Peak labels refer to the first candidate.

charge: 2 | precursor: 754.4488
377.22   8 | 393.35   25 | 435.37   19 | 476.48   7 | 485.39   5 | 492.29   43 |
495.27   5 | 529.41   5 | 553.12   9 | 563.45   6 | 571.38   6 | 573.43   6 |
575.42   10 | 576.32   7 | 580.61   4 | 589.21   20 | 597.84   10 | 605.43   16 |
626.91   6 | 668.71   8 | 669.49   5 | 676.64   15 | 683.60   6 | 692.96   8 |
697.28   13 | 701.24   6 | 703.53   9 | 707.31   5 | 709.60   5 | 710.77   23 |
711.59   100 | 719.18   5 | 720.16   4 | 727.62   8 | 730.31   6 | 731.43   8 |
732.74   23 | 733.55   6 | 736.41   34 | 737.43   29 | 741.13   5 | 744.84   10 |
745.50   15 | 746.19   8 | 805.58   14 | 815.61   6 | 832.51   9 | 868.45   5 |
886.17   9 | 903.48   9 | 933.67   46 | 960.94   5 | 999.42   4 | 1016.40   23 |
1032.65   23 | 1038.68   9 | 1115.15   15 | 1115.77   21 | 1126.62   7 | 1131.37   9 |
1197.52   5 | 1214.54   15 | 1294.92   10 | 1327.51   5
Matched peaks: [(393.35, "y3+"), (492.29, "y4+"), (605.43, "y5+"), (676.64, "y6+"), (805.58, "y7+"), (933.67, "y8+"), (1032.65, "y9+"), (1294.92, "y11+"), (377.22, "b3+"), (476.48, "b4+"), (575.42, "b5+"), (703.53, "b6+"), (832.51, "b7+"), (903.48, "b8+"), (1016.40, "b9+"), (1115.77, "b10+"), (1214.54, "b11+"), (815.61, "b7-NH3+"), (999.42, "b9-NH3+"), (745.50, "precursor-H2O++")]
Suggested sequence: VNYVVQEAIVVIR(+6)
Confidence: 99%
Mods: a heavy SILAC label on R13 | Calculated mass: 1506.8865 Da | Bond coverage: 10 of 12 | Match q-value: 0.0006 | Source protein: AP-2 complex subunit beta (Ap2b1, Q9DBG3) | Position in protein: 403-415 | Precursor neutral mass: 1506.883 Da | Order not fixed by the main ion series: V1-N2, I12-R13

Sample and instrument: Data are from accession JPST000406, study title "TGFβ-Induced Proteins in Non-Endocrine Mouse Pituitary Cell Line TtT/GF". The sample was prepared from Mus musculus. Sample details: strain: TtT/GF; material: cultured cells; silac mix: vehicle (light) and TGFβ (heavy); fraction: fraction 12. The peptides result from digestion with trypsin. Acquisition was done on LTQ Orbitrap. The fragment scans are low resolution (about ±0.5 m/z).